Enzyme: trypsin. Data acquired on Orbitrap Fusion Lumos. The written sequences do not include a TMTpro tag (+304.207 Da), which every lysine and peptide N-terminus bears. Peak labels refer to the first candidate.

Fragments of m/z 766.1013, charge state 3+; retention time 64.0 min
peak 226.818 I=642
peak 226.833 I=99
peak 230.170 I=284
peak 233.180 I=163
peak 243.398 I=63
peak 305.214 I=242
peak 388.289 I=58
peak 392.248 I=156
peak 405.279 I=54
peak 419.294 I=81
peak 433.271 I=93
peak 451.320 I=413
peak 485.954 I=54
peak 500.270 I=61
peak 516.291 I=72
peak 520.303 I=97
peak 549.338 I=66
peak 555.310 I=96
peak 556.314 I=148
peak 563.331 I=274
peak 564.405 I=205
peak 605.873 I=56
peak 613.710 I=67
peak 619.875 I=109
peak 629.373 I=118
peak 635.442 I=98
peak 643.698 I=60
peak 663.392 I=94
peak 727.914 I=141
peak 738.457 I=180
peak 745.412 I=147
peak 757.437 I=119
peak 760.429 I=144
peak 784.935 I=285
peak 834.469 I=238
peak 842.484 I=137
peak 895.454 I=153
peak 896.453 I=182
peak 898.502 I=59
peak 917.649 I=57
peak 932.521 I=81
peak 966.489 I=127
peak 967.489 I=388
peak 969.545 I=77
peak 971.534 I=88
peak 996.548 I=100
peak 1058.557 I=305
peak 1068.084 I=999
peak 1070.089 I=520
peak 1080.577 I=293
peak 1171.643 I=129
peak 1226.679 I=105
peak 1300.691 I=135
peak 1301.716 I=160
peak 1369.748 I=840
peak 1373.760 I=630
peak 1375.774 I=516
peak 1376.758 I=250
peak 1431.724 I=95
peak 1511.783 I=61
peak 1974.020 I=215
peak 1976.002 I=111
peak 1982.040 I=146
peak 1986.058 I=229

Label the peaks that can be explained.
m/z 305.214: tag ion
m/z 405.279: a1
m/z 433.271: b1
m/z 516.291: y4
m/z 563.331: b4(2+)
m/z 619.875: b5(2+)
m/z 629.373: y5
m/z 663.392: b6(2+)
m/z 727.914: b7(2+)
m/z 760.429: precursor-NH3(3+)
m/z 784.935: b8(2+)
m/z 834.469: b9(2+)
m/z 842.484: y7
m/z 932.521: y13(2+)
m/z 971.534: y8
m/z 1058.557: y9
m/z 1171.643: y10
m/z 1300.691: y11
m/z 1431.724: y12

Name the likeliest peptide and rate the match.
QKMEISENVINQVR
Assignment confidence: firm

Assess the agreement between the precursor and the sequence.
The theoretical m/z is 766.1028, which gives an error of -2.0 ppm.

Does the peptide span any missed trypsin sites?
Cleavage did not occur after K2; the total is 1.

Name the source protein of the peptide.
Sensory/regulatory protein RpfC (Bd3430, Q6MHV5), residues 118 to 131.